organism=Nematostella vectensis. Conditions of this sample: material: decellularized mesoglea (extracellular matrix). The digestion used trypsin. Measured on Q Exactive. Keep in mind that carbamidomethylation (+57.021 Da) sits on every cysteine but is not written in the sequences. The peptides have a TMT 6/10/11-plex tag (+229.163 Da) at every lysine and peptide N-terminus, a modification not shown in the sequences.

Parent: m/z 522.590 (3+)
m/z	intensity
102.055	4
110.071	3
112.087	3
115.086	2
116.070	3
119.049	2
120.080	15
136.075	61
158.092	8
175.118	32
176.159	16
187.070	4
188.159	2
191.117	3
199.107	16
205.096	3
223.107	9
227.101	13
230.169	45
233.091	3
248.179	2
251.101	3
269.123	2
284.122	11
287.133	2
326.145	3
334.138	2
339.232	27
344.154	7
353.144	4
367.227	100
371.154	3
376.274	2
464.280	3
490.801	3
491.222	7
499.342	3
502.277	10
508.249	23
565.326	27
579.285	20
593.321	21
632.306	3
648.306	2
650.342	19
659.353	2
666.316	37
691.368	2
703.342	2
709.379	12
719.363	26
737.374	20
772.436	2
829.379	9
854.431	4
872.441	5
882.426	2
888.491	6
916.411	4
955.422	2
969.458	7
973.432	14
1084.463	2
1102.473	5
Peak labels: 367.227 is b1, 136.075 is immonium Y, 230.169 is tag ion, 666.316 is y6, 175.118 is y1, 565.326 is a3, 339.232 is a1, 719.363 is b5-H2O, 508.249 is y4, 593.321 is b3, 579.285 is y5, 737.374 is b5, 650.342 is b4, 199.107 is PE-CO internal, 120.080 is immonium F, 973.432 is y9, 227.101 is PE internal, 709.379 is a5, 284.122 is PEG internal, 223.107 is SY-CO internal, 829.379 is y7, 158.092 is y1-NH3, 491.222 is y4-NH3, 344.154 is y3-NH3, 969.458 is b7-H2O, 1102.473 is y10, 916.411 is y8, 187.070 is EG internal, 102.055 is immonium E, 110.071 is immonium H, 464.280 is b2, 233.091 is SY-H2O internal, 371.154 is PEGS internal, 251.101 is SY internal, 112.087 is immonium R-NH3, 205.096 is FG internal, 648.306 is y6-H2O, 955.422 is y9-H2O, 1084.463 is y10-H2O, 287.133 is y2-NH3, 334.138 is FGE internal, 882.426 is b6-H2O
What it could be: {"HPEGSYSAFGER": "99%"}
PTMs: only the fixed ones | Molecular formula: C66[13C]4H101N18[15N]O22 | Monoisotopic mass: 1564.7473 Da | Explained intensity: 88% | Bonds covered: 9 of 11 | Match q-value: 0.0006 | Source protein: Uncharacterized protein (NEMVEDRAFT_v1g174172, A7STJ8) | Observed mass: 1564.748 Da